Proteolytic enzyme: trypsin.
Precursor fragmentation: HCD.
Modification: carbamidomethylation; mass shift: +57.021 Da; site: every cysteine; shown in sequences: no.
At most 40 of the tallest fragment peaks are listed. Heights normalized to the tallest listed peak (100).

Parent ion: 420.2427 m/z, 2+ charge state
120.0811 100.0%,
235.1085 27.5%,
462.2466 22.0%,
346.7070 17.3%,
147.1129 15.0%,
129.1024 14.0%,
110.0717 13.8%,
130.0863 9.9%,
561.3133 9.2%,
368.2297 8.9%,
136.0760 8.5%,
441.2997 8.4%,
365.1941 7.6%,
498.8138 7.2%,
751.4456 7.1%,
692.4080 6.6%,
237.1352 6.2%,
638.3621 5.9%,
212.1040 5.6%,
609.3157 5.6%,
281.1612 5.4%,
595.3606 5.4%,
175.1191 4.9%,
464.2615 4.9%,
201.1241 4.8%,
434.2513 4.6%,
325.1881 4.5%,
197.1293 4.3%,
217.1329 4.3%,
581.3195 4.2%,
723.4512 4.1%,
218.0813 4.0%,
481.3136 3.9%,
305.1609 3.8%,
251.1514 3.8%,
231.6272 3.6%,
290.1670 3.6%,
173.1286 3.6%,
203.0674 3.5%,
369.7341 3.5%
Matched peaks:
| m/z | ion |
|---|---|
| 368.23 | y3 +HVL |
| 481.31 | y4 +L |
| 595.36 | y5 +N |
| 692.41 | y6 +P |
| 346.71 | y6²⁺ |
| 609.32 | b5 |
| 305.16 | b5²⁺ |
| 217.13 | a2 |
| 581.32 | a5 |
| 212.10 | internal-PN |
| 237.14 | internal-HV |
| 251.15 | internal-LH |
| 325.19 | internal-PNL |
| 365.19 | internal-NLH |
| 462.25 | internal-PNLH |
| 464.26 | internal-NLHV |
| 561.31 | internal-PNLHV |
| 110.07 | imm. H |
| 120.08 | imm. F |
Sequences that fit:
1) FPNLHVL: 0.98
Modified residues: none; Chemical formula: C41H62N10O9; Precursor mass error: +0.9 ppm; Intensity explained: 61%; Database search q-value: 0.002; Peptide ends: one end was not made by the enzyme; Residues whose order the peaks leave open: V6-L7